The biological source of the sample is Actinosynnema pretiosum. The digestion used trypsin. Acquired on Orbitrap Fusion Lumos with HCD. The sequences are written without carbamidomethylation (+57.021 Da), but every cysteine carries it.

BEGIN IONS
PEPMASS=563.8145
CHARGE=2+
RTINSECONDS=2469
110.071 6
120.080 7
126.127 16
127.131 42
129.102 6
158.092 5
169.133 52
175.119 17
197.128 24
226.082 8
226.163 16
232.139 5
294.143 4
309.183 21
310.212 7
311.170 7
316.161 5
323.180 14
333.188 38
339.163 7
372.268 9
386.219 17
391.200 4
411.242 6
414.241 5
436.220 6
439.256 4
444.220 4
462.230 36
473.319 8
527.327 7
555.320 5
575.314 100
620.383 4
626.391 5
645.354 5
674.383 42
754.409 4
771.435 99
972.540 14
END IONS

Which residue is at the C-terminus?
Arginine, R.

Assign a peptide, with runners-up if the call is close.
QNLPVLEGTR
Posterior probability: 99%
Alternative assignments: n/a

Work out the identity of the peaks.
575.314: y5 | 771.435: y7 | 169.133: int PV-CO | 674.383: y6 | 333.188: y3 | 462.230: y4 | 197.128: int PV | 175.119: y1 | 386.219: y7++ | 226.082: b2-NH3 | 339.163: b3-NH3 | 310.212: int LPV | 436.220: b4-NH3 | 316.161: y3-NH3 | 158.092: y1-NH3 | 754.409: y7-NH3 | 444.220: y4-H2O | 439.256: int PVLE